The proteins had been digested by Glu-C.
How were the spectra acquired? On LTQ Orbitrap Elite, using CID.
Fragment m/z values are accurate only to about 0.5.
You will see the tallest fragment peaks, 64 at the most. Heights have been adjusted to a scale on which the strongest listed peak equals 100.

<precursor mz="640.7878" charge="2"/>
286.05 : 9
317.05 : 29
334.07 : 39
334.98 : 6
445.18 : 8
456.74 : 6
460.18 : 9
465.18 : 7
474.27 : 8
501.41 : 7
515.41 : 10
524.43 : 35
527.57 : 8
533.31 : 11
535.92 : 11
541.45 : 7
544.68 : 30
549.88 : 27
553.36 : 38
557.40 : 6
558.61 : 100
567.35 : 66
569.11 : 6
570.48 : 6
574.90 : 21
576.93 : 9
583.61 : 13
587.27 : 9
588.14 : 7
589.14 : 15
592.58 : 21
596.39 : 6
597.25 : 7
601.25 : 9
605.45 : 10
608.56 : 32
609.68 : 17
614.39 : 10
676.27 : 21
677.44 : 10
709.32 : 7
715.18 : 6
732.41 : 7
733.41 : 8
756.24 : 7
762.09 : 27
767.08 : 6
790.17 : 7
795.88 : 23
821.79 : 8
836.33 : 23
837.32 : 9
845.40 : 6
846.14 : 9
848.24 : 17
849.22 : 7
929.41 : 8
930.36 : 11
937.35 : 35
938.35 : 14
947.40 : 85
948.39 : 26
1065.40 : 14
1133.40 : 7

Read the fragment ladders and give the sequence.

The neutral mass is 1279.561 Da for the 2+ precursor at m/z 640.7878.

y ladder, read from the C-terminal end, beginning with water plus a proton (19.018):
y2 334.07: +315.05 = a gap that may be E + W (this step gives no order)
y4 589.14: +255.07 = a gap that may be R + V (this step gives no order)
y5 676.27: +87.13 = S
y6 836.33: +160.06 = C(+57.02)
y7 937.35: +101.02 = T
y8 1065.40: +128.05 = K/Q
Last y -> MH+ (whole peptide): 215.17 = a gap that may be K/Q + S, or N + T (this step gives no order)

Here is the b series, read from the N-terminus and starting from a proton (1.007):
b ion 445.18: +444.17 = residues not identified by this step
b ion 848.24: +403.06 = residues not identified by this step
b ion 947.40: +99.16 = V
b ion 1133.40: +186.00 = W
How far from the last b ion to MH+ minus water? 129.16 = E

From b 848.24, y 589.14 and the neutral mass: 155.80 = R

These steps get as far as <gap 215.17>(K/Q)TC[Carbamidomethyl]SRVWE, leaving the gaps open.

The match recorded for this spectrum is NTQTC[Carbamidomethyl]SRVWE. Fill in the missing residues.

- NT: calculated 215.091, observed 215.17
Its calculated mass is 1279.562 Da, and the precursor gives 1279.561.

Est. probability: 99%
Peak labels: 947.40: b8, 567.35: b9 2+, 334.07: y2, 937.35: y7, 317.05: y2-NH3, 948.39: b8 iso1, 836.33: y6, 676.27: y5, 848.24: b7, 589.14: y4, 938.35: y7 iso1, 1065.40: y8, 583.61: y9 2+, 930.36: b8-NH3, 533.31: y8 2+, 677.44: y5 iso1, 837.32: y6 iso1, 445.18: b4, 929.41: b8-H2O, 1133.40: b9, 849.22: b7 iso1